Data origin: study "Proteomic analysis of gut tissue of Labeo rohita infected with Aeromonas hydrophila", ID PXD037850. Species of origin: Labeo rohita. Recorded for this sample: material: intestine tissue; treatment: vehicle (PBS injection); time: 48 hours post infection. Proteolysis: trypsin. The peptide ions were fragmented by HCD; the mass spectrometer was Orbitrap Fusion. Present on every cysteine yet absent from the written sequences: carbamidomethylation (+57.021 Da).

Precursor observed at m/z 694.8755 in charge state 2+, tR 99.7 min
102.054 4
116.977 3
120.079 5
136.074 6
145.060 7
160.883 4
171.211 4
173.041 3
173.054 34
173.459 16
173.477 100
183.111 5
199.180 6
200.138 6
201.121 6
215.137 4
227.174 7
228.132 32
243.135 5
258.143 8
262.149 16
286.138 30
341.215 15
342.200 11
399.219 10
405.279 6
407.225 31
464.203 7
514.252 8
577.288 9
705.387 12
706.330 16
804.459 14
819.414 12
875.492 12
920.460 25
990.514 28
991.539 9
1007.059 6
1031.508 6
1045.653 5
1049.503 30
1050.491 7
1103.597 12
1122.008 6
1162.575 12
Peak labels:
ion	m/z
y3 +PYK	407.225
y6 +ANL	705.387
y7 +V	804.459
y8 +A	875.492
y9 +D	990.514
y10 +L	1103.597
b1 +[Carbamyl]-E	173.054
b2 +L	286.138
b3 +L	399.219
b4 +D	514.252
a1	145.060
a2	258.143
LLD internal	342.200
immonium E	102.054
immonium Y	136.074
Suggested sequence: [Carbamyl]-ELLDAVANLPYK
ID confidence: fairly confident, 90%
Theoretical neutral mass: 1387.7347 Da; Precursor error: +1.2 ppm; Intensity explained: 37%; Cleavages seen: 7 of 11; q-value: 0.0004; From protein: Collagen alpha-1(XII) chain (ROHU_008913, A0A498M2L1); Position in protein: 1319-1330; Order taken from the database: A7-L9, P10-K12